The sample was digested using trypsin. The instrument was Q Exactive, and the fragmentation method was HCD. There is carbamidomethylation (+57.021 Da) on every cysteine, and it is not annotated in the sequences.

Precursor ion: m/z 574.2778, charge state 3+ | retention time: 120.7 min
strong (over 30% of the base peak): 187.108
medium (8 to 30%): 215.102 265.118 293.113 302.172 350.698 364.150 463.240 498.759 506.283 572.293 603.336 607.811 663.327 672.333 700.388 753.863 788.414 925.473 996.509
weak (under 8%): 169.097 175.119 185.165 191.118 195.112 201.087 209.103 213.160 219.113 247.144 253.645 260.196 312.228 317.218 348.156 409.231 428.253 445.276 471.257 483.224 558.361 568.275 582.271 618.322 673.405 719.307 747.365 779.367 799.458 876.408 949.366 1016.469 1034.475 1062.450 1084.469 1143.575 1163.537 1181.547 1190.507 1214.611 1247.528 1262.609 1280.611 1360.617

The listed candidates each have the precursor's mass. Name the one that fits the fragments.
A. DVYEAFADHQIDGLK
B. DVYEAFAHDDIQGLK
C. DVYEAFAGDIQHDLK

B.

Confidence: 0.99
Fragment assignments: a2 at 187.108, y13(2+) at 753.863, y11(2+) at 607.811, y8 at 925.473, int(YE) at 293.113, y9 at 996.509, b2 at 215.102, y7 at 788.414, y8(2+) at 463.240, y12(2+) at 672.333, int(YE-CO) at 265.118, int(YEA) at 364.150, y9(2+) at 498.759, y12-H2O(2+) at 663.327, y10(2+) at 572.293, y3 at 317.218, y11 at 1214.611, y5 at 558.361, y10 at 1143.575, y4 at 445.276, int(AF) at 219.113, int(AF-CO) at 191.118, p-H2O(3+) at 568.275, int(EAF) at 348.156, int(EA) at 201.087, y2 at 260.196, int(AH) at 209.103, y4-NH3 at 428.253
Likely co-fragmented peptide: KVENFEEGTFVLVVPPPPHR/4 at m/z 573.56, with y1 at 175.119, y3 at 409.231, b4 at 471.257, y4 at 506.283, y5 at 603.336, b5 at 618.322, y6 at 700.388, b6 at 747.365, y7 at 799.458, b7 at 876.408, b9 at 1034.475, b10 at 1181.547, b11 at 1280.611